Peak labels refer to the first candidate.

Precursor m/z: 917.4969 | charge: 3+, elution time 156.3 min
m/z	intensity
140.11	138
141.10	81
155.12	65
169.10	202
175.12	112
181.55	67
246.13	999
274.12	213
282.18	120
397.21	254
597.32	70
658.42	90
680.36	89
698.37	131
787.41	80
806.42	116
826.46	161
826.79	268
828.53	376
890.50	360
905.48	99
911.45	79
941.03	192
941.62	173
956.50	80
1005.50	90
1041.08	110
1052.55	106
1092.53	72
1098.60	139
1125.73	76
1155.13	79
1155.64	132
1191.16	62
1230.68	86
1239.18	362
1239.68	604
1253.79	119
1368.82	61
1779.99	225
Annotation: y(1) +R at 175.12, y(5) at 658.42, y(7) +GI at 828.53, y(8) +I at 941.62, y(9) +K[Propionyl] at 1125.73, y(10) +Q at 1253.79, y(11) +D at 1368.82, y(15) at 1779.99, y(15)++ at 890.50, y(16)++ +T at 941.03, y(18)++ +SL at 1041.08, y(19)++ +D at 1098.60, y(20)++ +L at 1155.13, y(22)++ +PA at 1239.18, y(22)+++ at 826.46, b(2) +C[Carbamidomethyl]I at 274.12, y(22)-NH3++ at 1230.68, a(2) at 246.13, PA-CO internal at 141.10, PA internal at 169.10, IPA internal at 282.18, PALD internal at 397.21, PALDSL internal at 597.32, y(22)+++ isotope at 826.79, y(20)++ isotope at 1155.64, y(22)++ isotope at 1239.68
Rank 1: C[Carbamidomethyl]IPALDSLTPANEDQK[Propionyl]IGIEIIKR
Chance of being right: 0.90
Mods: carbamidomethylation on C1 and propionylation on K16; Elemental formula: C120H204N32O39S; Error: +0.2 ppm; Bond coverage: 13 of 23; Stretches of unproven order: C1-I2, P3-A4, S7-L8, P10-E13, G18-I19, E20-K23

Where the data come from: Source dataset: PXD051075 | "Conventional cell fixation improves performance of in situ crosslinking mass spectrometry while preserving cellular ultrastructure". The study covers Escherichia coli and Homo sapiens. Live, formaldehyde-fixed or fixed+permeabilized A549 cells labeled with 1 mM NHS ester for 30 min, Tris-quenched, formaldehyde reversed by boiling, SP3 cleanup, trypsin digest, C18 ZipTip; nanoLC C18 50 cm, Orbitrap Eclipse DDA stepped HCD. The sample: strain: A549; material: cells; treatment: 4% formaldehyde fixation; dose: 1 mM labeling reagent; time: 30 min labeling; medium: Ham's F-12K with 10% FBS. The protease here was trypsin. Spectra were acquired by HCD fragmentation; the instrument was Orbitrap Eclipse.